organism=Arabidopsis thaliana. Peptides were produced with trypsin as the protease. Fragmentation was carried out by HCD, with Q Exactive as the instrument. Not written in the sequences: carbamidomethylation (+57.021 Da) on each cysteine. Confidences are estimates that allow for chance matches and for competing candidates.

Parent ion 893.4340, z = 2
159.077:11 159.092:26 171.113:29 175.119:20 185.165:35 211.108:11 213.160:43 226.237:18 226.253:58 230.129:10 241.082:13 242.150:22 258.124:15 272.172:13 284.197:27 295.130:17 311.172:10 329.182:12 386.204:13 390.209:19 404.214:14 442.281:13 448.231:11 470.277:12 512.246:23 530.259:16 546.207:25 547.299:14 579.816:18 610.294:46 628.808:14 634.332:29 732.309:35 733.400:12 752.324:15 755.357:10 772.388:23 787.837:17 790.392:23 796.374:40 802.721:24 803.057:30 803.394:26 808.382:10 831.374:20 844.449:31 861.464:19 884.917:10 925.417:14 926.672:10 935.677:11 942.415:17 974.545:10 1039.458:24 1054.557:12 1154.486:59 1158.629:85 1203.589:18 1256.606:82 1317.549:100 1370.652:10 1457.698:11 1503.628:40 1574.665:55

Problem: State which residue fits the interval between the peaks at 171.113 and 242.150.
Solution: Gap 71.037: alanine (A), residue mass 71.037.

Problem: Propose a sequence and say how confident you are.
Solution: AVASSNPSLQVSVS[+79.9663]FGR
Certainty: confident, 99%

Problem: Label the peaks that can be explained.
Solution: 159.077 int. AS, 171.113 b2, 175.119 y1, 242.150 b3, 311.172 b4-H2O, 329.182 b4, 448.231 y4-H3PO4, 512.246 b6-H2O, 530.259 b6, 546.207 y4, 547.299 y5-H3PO4, 579.816 y11-H3PO4^2+, 628.808 y11^2+, 634.332 y6-H3PO4, 732.309 y6, 733.400 y7-H3PO4, 808.382 y15^2+, 831.374 y7, 844.449 p-H3PO4^2+, 861.464 y8-H3PO4, 884.917 p-NH3^2+, 942.415 y8-NH3, 974.545 y9-H3PO4, 1054.557 b11, 1158.629 y11-H3PO4, 1256.606 y11, 1370.652 y12
Further peaks fit a co-eluting peptide: VIAWYDNEWGYSQR/2 at m/z 893.91, with 213.160 b2, 284.197 b3, 390.209 y3, 470.277 b4, 610.294 y5, 796.374 y6, 925.417 y7, 1039.458 y8, 1154.486 y9, 1317.549 y10, 1503.628 y11, 1574.665 y12